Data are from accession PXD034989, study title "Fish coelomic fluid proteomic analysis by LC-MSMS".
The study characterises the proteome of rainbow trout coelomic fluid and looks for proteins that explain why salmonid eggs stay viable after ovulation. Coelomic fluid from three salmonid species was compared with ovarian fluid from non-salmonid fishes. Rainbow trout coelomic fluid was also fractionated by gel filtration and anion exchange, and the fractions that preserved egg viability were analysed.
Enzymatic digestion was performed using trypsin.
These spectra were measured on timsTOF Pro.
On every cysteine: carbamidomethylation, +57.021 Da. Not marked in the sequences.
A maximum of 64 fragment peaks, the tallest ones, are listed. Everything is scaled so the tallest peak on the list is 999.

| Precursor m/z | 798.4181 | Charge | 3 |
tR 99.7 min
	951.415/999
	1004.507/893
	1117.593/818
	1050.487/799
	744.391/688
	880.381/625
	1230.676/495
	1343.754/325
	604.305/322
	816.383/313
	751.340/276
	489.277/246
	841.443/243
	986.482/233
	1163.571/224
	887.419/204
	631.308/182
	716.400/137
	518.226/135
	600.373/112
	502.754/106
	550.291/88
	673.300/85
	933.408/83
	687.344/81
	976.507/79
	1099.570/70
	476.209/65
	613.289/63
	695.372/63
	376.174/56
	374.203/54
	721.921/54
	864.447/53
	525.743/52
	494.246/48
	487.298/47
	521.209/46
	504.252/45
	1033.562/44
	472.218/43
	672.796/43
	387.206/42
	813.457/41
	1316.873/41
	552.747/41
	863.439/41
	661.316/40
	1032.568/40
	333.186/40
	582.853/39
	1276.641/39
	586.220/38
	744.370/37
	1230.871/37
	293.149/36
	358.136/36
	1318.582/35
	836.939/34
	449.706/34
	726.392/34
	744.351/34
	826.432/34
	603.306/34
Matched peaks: y3 +TGR at 333.186, y5 +GV at 489.277, y6 +D at 604.305, y7 +M[+15.9949] at 751.340, y7²⁺ at 376.174, y8 +E at 880.381, y9 +A at 951.415, y9²⁺ at 476.209, y10 +V at 1050.487, y10²⁺ at 525.743, y11 +L at 1163.571, y12 +L at 1276.641, y13²⁺ +L at 695.372, b6 at 631.308, b7 +I at 744.391, b8 +P at 841.443, b9 +Y at 1004.507, b10 +L at 1117.593, b11 +L at 1230.676, b12 +L at 1343.754, y7-CH4SO at 687.344, y8-CH4SO at 816.383, y9-CH4SO at 887.419, y9-H2O at 933.408, y10-CH4SO at 986.482, b10-H2O at 1099.570, a7 at 716.400, a9 at 976.507, PTFGD internal at 518.226, PYLLL internal at 600.373
Suggested sequence: LPTFGDIPYLLLVAEM[+15.9949]DGVTGR (98%)
Mods: oxidation on M16
Elemental formula: C109H173N25O33S
Precursor error: -1.0 ppm
Cleavages seen: 13 of 21
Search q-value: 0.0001
Residues the ladder does not order: L1-D6, G18-V19, T20-R22